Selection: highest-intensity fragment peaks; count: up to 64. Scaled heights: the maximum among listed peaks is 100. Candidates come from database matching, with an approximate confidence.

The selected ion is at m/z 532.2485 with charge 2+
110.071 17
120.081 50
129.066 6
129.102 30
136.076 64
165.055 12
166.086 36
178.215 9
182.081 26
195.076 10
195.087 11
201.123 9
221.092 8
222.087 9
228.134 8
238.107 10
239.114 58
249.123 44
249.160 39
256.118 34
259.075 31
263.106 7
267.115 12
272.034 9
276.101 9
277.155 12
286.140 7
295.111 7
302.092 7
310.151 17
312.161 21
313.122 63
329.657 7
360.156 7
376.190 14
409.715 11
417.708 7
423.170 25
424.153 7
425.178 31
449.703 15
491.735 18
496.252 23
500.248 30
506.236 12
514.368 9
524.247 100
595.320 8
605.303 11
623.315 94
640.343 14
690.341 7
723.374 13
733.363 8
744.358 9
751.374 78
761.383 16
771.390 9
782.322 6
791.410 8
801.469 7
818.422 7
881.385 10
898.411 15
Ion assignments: 166.086 [y1], 313.122 [y2], 239.114 [b2], 310.151 [b3], 425.178 [b4], 524.247 [b5], 623.315 [b6], 312.161 [b6 2+], 751.374 [b7], 376.190 [b7 2+], 898.411 [b8], 449.703 [b8 2+], 249.123 [y2-CH4SO], 295.111 [y2-H2O], 423.170 [y3-H2O], 424.153 [y3-NH3], 690.341 [y6-CH4SO], 761.383 [y7-CH4SO], 506.236 [b5-H2O], 605.303 [b6-H2O], 733.363 [b7-H2O], 881.385 [b8-NH3], 496.252 [a5], 595.320 [a6], 723.374 [a7], 500.248 [prec-CH4SO 2+], 228.134 [internal-VQ], 276.101 [internal-QM(ox)], 286.140 [internal-ADV], 110.071 [Imm-H], 120.081 [Imm-F]
Peptide: THADVVQM(ox)F 0.99
Mods: oxidation on M8
Error: +1.9 ppm
Matched intensity: 64%
Cleavages seen: 7 of 8
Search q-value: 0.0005
Protein's organism: Homo sapiens
Precursor neutral mass: 1062.482 Da

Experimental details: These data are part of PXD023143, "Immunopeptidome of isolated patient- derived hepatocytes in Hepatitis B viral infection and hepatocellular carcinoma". Organism of origin: Homo sapiens. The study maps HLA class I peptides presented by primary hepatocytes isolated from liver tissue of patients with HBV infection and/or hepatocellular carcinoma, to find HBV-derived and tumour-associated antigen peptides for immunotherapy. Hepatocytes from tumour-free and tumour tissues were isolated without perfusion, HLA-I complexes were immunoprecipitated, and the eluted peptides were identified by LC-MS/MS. These peptides were analyzed without prior protease digestion. Recorded with HCD fragmentation (instrument: Orbitrap Fusion Lumos).